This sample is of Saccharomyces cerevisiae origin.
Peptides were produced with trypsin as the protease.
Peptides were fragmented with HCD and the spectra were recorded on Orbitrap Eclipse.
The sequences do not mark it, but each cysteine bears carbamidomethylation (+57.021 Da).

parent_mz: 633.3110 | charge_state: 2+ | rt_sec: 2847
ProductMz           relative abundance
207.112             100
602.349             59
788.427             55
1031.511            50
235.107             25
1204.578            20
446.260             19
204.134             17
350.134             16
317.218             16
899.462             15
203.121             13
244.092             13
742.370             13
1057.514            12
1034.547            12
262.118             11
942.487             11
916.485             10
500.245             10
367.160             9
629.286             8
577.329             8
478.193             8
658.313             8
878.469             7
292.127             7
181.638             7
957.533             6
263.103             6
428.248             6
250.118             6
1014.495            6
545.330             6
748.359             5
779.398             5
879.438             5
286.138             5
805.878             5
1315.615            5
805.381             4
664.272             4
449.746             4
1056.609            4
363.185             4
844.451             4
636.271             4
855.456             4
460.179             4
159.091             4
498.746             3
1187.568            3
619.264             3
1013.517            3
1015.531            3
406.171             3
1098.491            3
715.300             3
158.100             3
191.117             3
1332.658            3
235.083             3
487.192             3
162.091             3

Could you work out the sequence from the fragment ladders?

Converting the precursor at m/z 633.3110 (2+) to neutral mass gives 1264.607 Da.

The y-ion series, read from the C-terminus, with a start of 19.018 (water plus a proton):
y2 204.134: +185.116 = a gap, perhaps G + K
y3 317.218: +113.084 = L/I
y4 446.260: +129.042 = E
y5 545.330: +99.070 = V
y6 602.349: +57.019 = G
y7 788.427: +186.078 = W
y8 916.485: +128.058 = Q
y9 1031.511: +115.026 = D
From the last y ion to the whole peptide (MH+): 234.10 = a gap, perhaps A + Y, or F + S, or H + P

b ladder (N-terminus first), start = proton (1.007):
b2 235.107: +234.100 = a gap, perhaps A + Y, or F + S, or H + P
b3 350.134: +115.027 = D
b4 478.193: +128.059 = Q
b5 664.272: +186.079 = W

So far the sequence reads (234.100 Da)DQWGVEL(185.116 Da), with masses in place of the unread parts. L stands for leucine or isoleucine, which have the same mass.

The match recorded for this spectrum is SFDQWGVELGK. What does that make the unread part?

234.100: SF, 234.100 by calculation
185.116: GK, 185.116 by calculation
Whole peptide: calculated 1264.609 Da, measured 1264.607.

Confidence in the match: high, 99%
Identified fragments: imm(W) 159.091, y_2 204.134, a_2 207.112, b_2 235.107, internal DQ 244.092, internal FD 263.103, internal GVE 286.138, y_3 317.218, b_3 350.134, y_4-H2O 428.248, y_4 446.260, y_8-H2O(2+) 449.746, b_4-H2O 460.179, b_4 478.193, internal DQWG 487.192, y_5 545.330, y_6 602.349, b_5 664.272, y_7 788.427, y_8-NH3 899.462, y_8 916.485, y_9-NH3 1014.495, y_9 1031.511